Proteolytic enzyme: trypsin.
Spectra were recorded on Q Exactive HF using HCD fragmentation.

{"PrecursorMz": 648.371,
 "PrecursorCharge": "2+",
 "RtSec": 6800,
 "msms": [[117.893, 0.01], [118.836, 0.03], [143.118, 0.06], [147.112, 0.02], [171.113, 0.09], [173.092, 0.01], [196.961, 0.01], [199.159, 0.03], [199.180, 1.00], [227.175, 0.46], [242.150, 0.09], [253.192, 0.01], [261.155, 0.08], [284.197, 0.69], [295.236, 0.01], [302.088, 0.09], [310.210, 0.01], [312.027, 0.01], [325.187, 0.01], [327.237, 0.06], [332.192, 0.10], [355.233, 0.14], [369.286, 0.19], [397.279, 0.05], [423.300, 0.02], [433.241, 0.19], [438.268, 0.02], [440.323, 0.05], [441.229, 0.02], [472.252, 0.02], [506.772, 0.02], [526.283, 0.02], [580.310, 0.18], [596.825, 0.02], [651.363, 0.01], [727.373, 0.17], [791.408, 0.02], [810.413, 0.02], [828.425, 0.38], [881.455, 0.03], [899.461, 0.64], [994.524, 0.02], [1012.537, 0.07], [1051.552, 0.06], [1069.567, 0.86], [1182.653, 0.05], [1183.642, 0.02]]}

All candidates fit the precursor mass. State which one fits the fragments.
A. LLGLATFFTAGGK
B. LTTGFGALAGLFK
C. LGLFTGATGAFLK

A fits best. Series b and y, matched ions: 15 for A, 2 for B and 7 for C.

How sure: 99%
Labelled peaks:
- 147.11: y1
- 261.16: y3
- 332.19: y4
- 433.24: y5
- 580.31: y6
- 727.37: y7
- 828.43: y8
- 899.46: y9
- 1012.54: y10
- 506.77: y10^2+
- 1069.57: y11
- 1182.65: y12
- 227.18: b2
- 284.20: b3
- 397.28: b4
- 810.41: y8-H2O
- 881.46: y9-H2O
- 441.23: y9-H2O^2+
- 994.52: y10-H2O
- 1051.55: y11-H2O
- 526.28: y11-H2O^2+
- 199.18: a2
- 369.29: a4
- 143.12: internal LG-CO
- 171.11: internal LG
- 173.09: internal AT
- 242.15: internal GLA
- 355.23: internal LGLA